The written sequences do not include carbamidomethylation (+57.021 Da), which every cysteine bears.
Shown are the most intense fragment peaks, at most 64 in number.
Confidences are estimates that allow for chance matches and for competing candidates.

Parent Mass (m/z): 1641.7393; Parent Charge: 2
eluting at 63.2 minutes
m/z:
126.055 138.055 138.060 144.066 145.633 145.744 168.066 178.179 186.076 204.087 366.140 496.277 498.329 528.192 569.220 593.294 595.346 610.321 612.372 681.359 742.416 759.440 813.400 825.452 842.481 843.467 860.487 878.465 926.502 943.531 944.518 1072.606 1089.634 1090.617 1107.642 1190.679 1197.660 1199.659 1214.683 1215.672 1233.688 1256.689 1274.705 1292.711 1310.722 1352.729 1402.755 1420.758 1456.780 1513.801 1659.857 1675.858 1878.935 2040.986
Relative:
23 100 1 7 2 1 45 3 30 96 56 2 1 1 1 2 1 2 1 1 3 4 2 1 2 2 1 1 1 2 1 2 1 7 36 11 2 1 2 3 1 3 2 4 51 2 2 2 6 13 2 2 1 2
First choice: VLTLANFTTK, glycosylated (about 2175 Da of glycan, composition uncertain) (high)
Ion assignments: {"138.055": "ox HexNAc fragment", "144.066": "ox HexNAc fragment", "168.066": "ox HexNAc-2H2O", "186.076": "ox HexNAc-H2O", "204.087": "ox HexNAc", "366.140": "ox HexHexNAc", "496.277": "y4", "498.329": "b5", "528.192": "ox Hex2HexNAc", "593.294": "y5-NH3", "595.346": "b6-NH3", "610.321": "y5", "612.372": "b6", "681.359": "y6", "742.416": "b7-NH3", "759.440": "b7", "842.481": "b8-H2O", "843.467": "b8-NH3", "860.487": "b8", "878.465": "y8-NH3", "943.531": "b9-H2O", "1107.642": "Y0", "1310.722": "Y1", "1456.780": "Y1+Fuc", "1513.801": "Y2", "1659.857": "Y2+Fuc", "1675.858": "Y3"}

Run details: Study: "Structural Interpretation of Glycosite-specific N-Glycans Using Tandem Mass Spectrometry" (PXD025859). Sample conditions: organism: Mus musculus; material: brain; treatment: sialidase. The digest was prepared with trypsin. The fragmentation method was HCD, and the measurements were made on Orbitrap Fusion Lumos.